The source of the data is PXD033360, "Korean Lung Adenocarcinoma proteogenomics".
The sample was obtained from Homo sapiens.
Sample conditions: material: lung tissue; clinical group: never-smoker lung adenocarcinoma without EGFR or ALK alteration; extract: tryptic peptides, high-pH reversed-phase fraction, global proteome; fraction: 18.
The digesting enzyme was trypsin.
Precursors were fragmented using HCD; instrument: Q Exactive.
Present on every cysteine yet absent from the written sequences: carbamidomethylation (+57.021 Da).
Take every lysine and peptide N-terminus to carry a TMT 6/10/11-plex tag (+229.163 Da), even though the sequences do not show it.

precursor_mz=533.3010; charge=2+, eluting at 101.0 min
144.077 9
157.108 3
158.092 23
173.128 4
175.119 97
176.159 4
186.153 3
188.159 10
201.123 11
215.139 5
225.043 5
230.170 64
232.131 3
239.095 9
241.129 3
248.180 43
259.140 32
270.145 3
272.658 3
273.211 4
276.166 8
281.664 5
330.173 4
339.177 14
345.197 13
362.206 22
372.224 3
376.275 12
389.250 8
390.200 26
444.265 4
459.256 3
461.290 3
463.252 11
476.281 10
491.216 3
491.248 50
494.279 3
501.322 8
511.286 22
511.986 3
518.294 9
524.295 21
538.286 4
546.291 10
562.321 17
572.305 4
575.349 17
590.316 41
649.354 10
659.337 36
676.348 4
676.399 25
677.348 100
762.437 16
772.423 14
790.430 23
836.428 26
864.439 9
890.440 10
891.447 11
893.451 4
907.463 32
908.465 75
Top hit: CTVSLTR (99%)
Modified residues: only the fixed ones
Chemical formula: C41[13C]4H81N12[15N]O14S
Calculated mass: 1064.5851 Da
Precursor error: +2.2 ppm
Intensity explained: 65%
Cleavages seen: 6 of 6
Protein: SPATS2-like protein (SPATS2L, Q9NUQ6)
Organism: Homo sapiens
Neutral mass: 1064.587 Da
Peak labels: b4 677.348, y1 175.119, intact tag 230.170, b2 491.248, b3 590.316, b4-H2O 659.337, y2-NH3 259.140, b1 390.200, y6 676.399, y1-NH3 158.092, b5 790.430, a1 362.206, precursor-H2O^2 524.295, a3 562.321, y5 575.349, a5 762.437, b5-H2O 772.423, a2 463.252, int(TV) 201.123, a4 649.354, y4 476.281, y2 276.166, y3 389.250, int(LT) 215.139, b3-H2O 572.305, int(TV-CO) 173.128, y3-NH3 372.224, y1-H2O 157.108, y4-NH3 459.256